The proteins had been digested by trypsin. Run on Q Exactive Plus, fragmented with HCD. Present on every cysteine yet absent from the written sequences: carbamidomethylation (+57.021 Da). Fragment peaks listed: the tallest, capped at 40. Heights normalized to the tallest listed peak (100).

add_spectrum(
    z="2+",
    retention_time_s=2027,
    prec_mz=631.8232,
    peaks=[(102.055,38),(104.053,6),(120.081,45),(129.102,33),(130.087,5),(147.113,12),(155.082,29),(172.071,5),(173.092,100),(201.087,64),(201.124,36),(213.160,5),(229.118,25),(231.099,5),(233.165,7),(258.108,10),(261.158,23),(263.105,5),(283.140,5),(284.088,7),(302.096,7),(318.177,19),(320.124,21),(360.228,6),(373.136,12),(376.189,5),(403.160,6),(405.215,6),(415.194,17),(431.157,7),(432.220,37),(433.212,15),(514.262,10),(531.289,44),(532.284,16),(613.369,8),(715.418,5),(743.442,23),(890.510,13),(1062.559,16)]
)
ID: unidentified
Measured neutral mass: 1261.632 Da